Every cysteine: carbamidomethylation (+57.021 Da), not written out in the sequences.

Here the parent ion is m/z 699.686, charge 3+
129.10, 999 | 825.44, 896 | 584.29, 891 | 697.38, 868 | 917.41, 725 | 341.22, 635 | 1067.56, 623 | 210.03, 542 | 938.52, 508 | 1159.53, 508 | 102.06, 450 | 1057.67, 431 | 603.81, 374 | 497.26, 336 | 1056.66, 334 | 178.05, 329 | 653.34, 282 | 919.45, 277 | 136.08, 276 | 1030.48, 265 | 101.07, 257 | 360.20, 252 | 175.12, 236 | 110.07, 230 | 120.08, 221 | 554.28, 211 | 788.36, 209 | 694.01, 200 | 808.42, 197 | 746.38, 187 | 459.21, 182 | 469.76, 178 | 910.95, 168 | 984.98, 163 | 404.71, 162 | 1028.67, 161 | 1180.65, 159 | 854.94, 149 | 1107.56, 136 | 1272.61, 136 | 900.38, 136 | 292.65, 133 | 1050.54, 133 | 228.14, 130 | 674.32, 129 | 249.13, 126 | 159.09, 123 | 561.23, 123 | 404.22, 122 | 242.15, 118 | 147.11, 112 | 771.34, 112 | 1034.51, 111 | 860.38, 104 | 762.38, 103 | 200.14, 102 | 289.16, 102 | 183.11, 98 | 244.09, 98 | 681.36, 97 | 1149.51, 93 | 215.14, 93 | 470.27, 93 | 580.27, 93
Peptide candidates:
1. KMEGDLNEIEIQLSHANR: very strong
Modified residues: none | Chemical formula: C87H145N27O31S | Calculated mass: 2096.0321 Da | Intensity explained: 59% | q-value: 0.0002 | Source protein: Myosin-3 (Myh3, P13541) | Location: 1618-1635 | Protein's organism: Mus musculus | Measured neutral mass: 2096.036 Da | Order taken from the database: M2-E3, G4-D5
Peaks accounted for:
129.10, 999 "none" | 825.44, 896 "y7" | 584.29, 891 "y5" | 697.38, 868 "y6" | 917.41, 725 "b8" | 341.22, 635 "none" | 1067.56, 623 "y9" | 210.03, 542 "none" | 938.52, 508 "y8" | 1159.53, 508 "b10" | 102.06, 450 "imm. E" | 1057.67, 431 "none" | 603.81, 374 "none" | 497.26, 336 "y4" | 1056.66, 334 "none" | 178.05, 329 "none" | 653.34, 282 "none" | 919.45, 277 "none" | 136.08, 276 "none" | 1030.48, 265 "none" | 101.07, 257 "imm. Q" | 360.20, 252 "y3" | 175.12, 236 "y1" | 110.07, 230 "imm. H" | 120.08, 221 "none" | 554.28, 211 "none" | 788.36, 209 "b7" | 694.01, 200 "parent-NH3(3+)" | 808.42, 197 "none" | 746.38, 187 "none" | 459.21, 182 "b8(2+)" | 469.76, 178 "y8(2+)" | 910.95, 168 "y16-NH3(2+)" | 984.98, 163 "y17(2+)" | 404.71, 162 "y7-NH3(2+)" | 1028.67, 161 "none" | 1180.65, 159 "y10" | 854.94, 149 "y15(2+)" | 1107.56, 136 "none" | 1272.61, 136 "b11" | 900.38, 136 "b8-NH3" | 292.65, 133 "y5(2+)" | 1050.54, 133 "y9-NH3" | 228.14, 130 "internal LN" | 674.32, 129 "b6" | 249.13, 126 "y4(2+)" | 159.09, 123 "none" | 561.23, 123 "b5" | 404.22, 122 "y7-H2O(2+)" | 242.15, 118 "none" | 147.11, 112 "none" | 771.34, 112 "b7-NH3" | 1034.51, 111 "none" | 860.38, 104 "none" | 762.38, 103 "none" | 200.14, 102 "internal LN-CO" | 289.16, 102 "y2" | 183.11, 98 "none" | 244.09, 98 "internal NE" | 681.36, 97 "none" | 1149.51, 93 "none" | 215.14, 93 "none" | 470.27, 93 "none" | 580.27, 93 "b10(2+)"

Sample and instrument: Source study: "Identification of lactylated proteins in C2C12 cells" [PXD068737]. Source species: Mus musculus. Digestion was done with trypsin. The mass spectrometer used was Orbitrap Exploris 480, with HCD as the fragmentation method.